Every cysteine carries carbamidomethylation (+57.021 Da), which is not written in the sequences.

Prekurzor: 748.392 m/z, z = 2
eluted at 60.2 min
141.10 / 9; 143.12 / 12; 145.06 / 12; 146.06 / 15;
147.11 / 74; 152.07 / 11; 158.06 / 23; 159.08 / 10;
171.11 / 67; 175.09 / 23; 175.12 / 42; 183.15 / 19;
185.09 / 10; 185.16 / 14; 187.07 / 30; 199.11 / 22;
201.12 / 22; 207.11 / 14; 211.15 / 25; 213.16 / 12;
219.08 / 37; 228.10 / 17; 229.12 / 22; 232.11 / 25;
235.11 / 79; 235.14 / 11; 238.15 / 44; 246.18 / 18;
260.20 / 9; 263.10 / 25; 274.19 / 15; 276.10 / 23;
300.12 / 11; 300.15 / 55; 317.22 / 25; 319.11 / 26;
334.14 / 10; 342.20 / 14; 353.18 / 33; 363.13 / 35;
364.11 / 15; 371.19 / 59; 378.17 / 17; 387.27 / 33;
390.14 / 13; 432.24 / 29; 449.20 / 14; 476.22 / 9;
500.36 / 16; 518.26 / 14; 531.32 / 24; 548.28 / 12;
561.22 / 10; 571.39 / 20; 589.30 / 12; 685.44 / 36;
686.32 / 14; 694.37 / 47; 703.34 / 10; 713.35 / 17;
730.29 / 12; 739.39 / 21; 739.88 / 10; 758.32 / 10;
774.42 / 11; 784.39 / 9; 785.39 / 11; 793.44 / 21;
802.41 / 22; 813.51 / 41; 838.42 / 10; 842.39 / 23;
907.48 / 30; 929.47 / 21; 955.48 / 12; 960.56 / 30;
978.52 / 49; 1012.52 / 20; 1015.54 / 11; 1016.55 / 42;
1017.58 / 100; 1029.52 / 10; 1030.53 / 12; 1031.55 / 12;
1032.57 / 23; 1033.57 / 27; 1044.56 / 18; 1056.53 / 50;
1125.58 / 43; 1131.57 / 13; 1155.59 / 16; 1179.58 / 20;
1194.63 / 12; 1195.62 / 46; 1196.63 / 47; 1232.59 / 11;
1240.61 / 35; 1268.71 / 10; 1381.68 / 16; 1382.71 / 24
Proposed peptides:
1. (+27.99)-VKDFANVYVDAVK (confidence 0.85)
Modifications: formylation on the N-terminus | Formula: C69H106N16O21 | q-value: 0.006 | Protein: Apolipoprotein A-I (Apoa1, Q00623) | Neutral mass: 1494.769 Da | Stretches of unproven order: V1-K2
Annotation: 147.11 -> y1 | 371.19 -> b3 | 978.52 -> y9 | 694.37 -> y6 | 238.15 -> b2-H2O | 1125.58 -> y10 | 1240.61 -> y11 | 353.18 -> b3-H2O | 907.48 -> y8 | 432.24 -> y4 | 317.22 -> y3 | 531.32 -> y5 | 802.41 -> b7 | 739.39 -> p-H2O^2+ | 793.44 -> y7 | 1179.58 -> b10 | 246.18 -> y2 | 378.17 -> int YVD | 686.32 -> b6-NH3 | 518.26 -> b4 | 449.20 -> int YVDA | 589.30 -> b5 | 785.39 -> b7-NH3 | 1232.59 -> b11-H2O | 703.34 -> b6 | 739.88 -> p-NH3^2+ | 784.39 -> b7-H2O

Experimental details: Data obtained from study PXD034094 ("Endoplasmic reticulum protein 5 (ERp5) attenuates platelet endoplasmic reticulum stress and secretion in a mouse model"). The sample material stems from Mus musculus. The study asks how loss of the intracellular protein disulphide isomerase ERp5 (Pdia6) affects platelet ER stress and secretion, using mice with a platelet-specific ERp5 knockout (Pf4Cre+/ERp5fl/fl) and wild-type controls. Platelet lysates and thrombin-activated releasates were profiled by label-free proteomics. Recorded for this sample: genotype: wild type; material: platelet releasate; treatment: thrombin 0.5 U/ml; time: 5 min; sex: male. Proteolytic enzyme: trypsin. Instrument and fragmentation method: Q Exactive HF, HCD.